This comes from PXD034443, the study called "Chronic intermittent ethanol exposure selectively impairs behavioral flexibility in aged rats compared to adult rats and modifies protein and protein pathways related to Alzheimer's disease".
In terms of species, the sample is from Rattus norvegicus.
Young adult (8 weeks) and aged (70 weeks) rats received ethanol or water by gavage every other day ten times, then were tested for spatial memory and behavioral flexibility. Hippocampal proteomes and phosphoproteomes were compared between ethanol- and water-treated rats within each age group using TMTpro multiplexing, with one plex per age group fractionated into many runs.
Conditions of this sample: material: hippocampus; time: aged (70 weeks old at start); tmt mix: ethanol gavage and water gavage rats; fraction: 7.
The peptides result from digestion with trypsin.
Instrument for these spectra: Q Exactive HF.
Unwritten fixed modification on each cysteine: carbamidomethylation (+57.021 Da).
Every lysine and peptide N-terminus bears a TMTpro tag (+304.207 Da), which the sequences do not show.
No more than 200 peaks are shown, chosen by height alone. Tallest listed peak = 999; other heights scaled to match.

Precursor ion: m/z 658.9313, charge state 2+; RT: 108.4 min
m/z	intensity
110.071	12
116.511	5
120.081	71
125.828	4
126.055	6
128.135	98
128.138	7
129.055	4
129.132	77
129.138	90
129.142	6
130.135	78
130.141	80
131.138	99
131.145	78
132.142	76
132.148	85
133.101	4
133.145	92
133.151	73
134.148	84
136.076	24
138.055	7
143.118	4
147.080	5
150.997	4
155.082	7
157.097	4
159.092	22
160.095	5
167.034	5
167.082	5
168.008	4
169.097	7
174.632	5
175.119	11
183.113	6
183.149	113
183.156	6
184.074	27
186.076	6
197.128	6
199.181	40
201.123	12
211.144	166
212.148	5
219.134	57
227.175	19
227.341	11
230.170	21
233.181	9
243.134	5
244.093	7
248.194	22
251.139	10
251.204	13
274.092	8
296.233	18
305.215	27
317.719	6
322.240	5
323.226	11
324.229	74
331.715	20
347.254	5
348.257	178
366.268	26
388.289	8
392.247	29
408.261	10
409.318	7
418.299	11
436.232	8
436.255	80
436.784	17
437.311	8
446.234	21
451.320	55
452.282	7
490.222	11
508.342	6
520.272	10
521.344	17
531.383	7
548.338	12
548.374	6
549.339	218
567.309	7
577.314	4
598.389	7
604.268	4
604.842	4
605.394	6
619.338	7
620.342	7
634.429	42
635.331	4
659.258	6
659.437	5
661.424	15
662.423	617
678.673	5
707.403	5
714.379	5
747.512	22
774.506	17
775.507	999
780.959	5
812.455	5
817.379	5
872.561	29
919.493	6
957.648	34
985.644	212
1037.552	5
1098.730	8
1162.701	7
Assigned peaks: 219.134 -> y2+ +IS | 436.255 -> b1+ +M | 549.339 -> b2+ +L | 662.423 -> b3+ +I | 775.507 -> b4+ +L | 872.561 -> b5+ +P | 985.644 -> b6+ +L | 1098.730 -> b7+ +I | 201.123 -> y2-H2O+ | 408.261 -> a1+ | 521.344 -> a2+ | 634.429 -> a3+ | 747.512 -> a4+ | 957.648 -> a6+ | 183.149 -> internal-LP-CO | 199.181 -> internal-LI-CO | 211.144 -> internal-LP | 227.175 -> internal-LI | 324.229 -> internal-ILP | 437.311 -> internal-LILP | 305.215 -> tag ion | 128.135 -> tag reporter | 128.138 -> tag reporter | 129.132 -> tag reporter | 129.138 -> tag reporter | 129.142 -> tag reporter | 130.135 -> tag reporter | 130.141 -> tag reporter | 131.138 -> tag reporter | 131.145 -> tag reporter | 132.142 -> tag reporter | 132.148 -> tag reporter | 133.145 -> tag reporter | 133.151 -> tag reporter | 134.148 -> tag reporter | 212.148 -> internal-LP 13C
Peptide: MLILPLIIS
Assignment confidence: secure
Could also be: none
Mods: only the fixed ones; Molecular formula: C57[13C]7H114N10[15N]2O14S; Monoisotopic mass: 1315.8474 Da; Backbone bonds with an ion: 7 of 8; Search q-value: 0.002; Measured neutral mass: 1315.848 Da; Specificity: one end was not made by the enzyme